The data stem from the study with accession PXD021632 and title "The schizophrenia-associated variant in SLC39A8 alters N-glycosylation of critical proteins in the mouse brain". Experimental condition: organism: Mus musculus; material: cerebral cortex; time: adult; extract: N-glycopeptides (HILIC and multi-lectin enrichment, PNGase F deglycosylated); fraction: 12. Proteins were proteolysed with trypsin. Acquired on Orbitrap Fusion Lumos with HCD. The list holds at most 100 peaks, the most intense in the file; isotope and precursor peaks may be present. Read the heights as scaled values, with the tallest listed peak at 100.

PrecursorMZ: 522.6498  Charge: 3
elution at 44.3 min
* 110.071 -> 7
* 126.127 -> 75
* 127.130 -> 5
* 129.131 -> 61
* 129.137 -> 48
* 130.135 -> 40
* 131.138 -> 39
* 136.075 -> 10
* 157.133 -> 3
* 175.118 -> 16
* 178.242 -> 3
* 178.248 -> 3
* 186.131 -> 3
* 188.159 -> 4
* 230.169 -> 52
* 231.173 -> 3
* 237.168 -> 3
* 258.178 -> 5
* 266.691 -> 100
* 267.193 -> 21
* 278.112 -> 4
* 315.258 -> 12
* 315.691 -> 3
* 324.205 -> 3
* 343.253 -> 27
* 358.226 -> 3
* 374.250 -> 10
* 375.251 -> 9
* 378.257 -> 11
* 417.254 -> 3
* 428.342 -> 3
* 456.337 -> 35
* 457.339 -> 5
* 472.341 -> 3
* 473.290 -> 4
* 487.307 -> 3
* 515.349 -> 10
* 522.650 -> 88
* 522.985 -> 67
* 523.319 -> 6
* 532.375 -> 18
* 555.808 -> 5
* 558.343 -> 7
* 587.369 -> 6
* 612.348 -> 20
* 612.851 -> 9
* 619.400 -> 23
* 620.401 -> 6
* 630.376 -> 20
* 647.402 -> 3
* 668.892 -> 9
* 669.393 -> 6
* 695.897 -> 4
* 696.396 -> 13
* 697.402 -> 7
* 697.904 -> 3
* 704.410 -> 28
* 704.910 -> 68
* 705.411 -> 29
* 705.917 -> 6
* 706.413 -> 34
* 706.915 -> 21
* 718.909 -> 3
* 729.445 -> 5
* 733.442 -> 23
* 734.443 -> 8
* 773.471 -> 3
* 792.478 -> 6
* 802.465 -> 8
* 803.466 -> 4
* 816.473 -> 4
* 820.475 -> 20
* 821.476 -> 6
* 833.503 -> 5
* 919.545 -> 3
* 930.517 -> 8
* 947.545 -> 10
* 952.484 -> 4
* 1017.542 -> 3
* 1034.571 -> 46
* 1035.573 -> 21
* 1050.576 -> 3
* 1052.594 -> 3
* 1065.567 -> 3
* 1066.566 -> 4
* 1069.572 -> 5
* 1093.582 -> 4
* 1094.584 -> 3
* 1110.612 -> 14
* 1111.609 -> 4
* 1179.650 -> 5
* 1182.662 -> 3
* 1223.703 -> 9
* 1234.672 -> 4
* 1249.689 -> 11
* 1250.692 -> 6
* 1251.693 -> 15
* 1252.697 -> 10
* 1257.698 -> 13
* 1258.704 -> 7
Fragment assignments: 126.127 (tag reporter) | 127.130 (tag reporter) | 129.131 (tag reporter) | 129.137 (tag reporter) | 130.135 (tag reporter) | 131.138 (tag reporter) | 136.075 (Imm-Y) | 175.118 (y1) | 230.169 (intact tag) | 231.173 (intact tag isotope) | 258.178 (y2-NH3++) | 266.691 (y2++) | 267.193 (y2++ isotope) | 278.112 (internal-YN) | 315.258 (a1) | 315.691 (y3-NH3++) | 324.205 (y3++) | 343.253 (b1) | 417.254 (y5++) | 428.342 (a2) | 456.337 (b2) | 457.339 (b2 isotope) | 473.290 (internal-DK(tmt)) | 515.349 (y2-NH3) | 522.650 (precursor+++) | 522.985 (precursor+++ isotope) | 523.319 (precursor+++ 2nd isotope) | 532.375 (y2) | 555.808 (y7++) | 612.348 (y8++) | 612.851 (y8++ isotope) | 619.400 (b3) | 620.401 (b3 isotope) | 630.376 (y3-NH3) | 647.402 (y3) | 729.445 (y4-NH3) | 733.442 (b4) | 734.443 (b4 isotope) | 792.478 (a5) | 802.465 (b5-H2O) | 803.466 (b5-H2O isotope) | 816.473 (y5-NH3) | 820.475 (b5) | 821.476 (b5 isotope) | 833.503 (y5) | 919.545 (b6) | 930.517 (y6-NH3) | 947.545 (y6) | 1017.542 (b7-NH3) | 1034.571 (b7) | 1035.573 (b7 isotope) | 1093.582 (y7-NH3) | 1094.584 (y7-NH3 isotope) | 1110.612 (y7) | 1111.609 (y7 isotope)
First choice: (tmt)-IIYNSVDK(tmt)R (very high, 99%)
Share of listed intensity explained: 72% | Neutral mass: 1564.928 Da | Order not shown by the fragments: none